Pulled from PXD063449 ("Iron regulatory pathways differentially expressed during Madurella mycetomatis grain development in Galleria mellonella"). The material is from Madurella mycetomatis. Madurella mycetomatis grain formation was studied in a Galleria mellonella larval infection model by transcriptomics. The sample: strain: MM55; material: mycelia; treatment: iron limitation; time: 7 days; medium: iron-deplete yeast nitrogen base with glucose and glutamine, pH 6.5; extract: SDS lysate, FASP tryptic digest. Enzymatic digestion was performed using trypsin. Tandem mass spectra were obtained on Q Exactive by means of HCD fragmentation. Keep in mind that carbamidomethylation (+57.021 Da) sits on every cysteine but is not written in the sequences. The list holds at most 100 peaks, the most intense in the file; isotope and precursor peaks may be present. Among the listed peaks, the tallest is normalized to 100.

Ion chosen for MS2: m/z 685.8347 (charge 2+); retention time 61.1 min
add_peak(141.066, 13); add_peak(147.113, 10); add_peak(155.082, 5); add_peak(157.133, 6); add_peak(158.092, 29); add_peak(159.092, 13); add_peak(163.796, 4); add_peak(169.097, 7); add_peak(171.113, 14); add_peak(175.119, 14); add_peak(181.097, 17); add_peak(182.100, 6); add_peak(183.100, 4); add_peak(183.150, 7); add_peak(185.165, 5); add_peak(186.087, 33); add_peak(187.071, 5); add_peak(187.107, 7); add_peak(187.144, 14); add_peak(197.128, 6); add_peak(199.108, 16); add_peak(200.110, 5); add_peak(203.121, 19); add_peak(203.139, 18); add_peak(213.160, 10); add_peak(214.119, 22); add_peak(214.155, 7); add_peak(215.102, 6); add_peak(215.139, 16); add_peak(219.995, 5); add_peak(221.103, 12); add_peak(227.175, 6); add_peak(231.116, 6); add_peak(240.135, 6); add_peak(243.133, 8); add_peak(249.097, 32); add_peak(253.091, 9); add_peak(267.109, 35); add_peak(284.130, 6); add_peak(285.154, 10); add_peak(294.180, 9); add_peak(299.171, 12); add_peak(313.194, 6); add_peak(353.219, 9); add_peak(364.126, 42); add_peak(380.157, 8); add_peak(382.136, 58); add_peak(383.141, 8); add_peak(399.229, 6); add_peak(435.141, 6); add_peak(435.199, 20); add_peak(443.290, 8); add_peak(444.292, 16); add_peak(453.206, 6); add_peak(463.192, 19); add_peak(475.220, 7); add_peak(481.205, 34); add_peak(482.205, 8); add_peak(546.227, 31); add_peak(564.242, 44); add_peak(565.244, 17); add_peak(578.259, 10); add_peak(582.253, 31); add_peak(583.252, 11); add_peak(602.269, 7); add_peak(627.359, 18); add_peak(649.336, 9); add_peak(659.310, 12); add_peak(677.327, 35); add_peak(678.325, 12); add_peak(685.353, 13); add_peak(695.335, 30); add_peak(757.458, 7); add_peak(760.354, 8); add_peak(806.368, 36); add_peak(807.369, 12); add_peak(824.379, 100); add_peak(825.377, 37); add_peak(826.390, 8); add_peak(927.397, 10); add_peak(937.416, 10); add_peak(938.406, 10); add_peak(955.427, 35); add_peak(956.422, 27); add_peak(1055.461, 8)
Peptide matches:
  EHDVTIEMVNAL (high, 99%)
Elemental formula: C58H95N15O21S
Mass error: +0.1 ppm
Intensity explained: 67%
Backbone bonds with an ion: 8 of 11
From protein: Eukaryotic translation initiation factor 3 subunit E (INT6, A0A175VPK1)
Protein positions: 141-152
Measured neutral mass: 1369.655 Da
Cleavage: one end was not made by the enzyme
Residues the ladder does not order: E1-H2, V9-N10, A11-L12
Peaks accounted for:
158.092 → NA-CO internal
186.087 → NA internal
187.107 → DV-CO internal
187.144 → TI-CO internal
197.128 → TI-H2O internal
203.121 → MV-CO internal
203.139 → y2
214.119 → VN internal
215.102 → DV internal
215.139 → TI internal
231.116 → MV internal
243.133 → IE internal
249.097 → b2-H2O
253.091 → HD internal
267.109 → b2
285.154 → VNA internal
299.171 → y3-H2O
364.126 → b3-H2O
382.136 → b3
383.141 → b3 isotope
463.192 → b4-H2O
475.220 → TIEM internal
481.205 → b4
482.205 → b4 isotope
564.242 → b5-H2O
565.244 → b5-H2O isotope
582.253 → b5
583.252 → b5 isotope
659.310 → y6-NH3
677.327 → p-NH3++
695.335 → b6
806.368 → b7-H2O
807.369 → b7-H2O isotope
824.379 → b7
825.377 → b7 isotope
937.416 → b8-H2O
955.427 → b8
956.422 → b8 isotope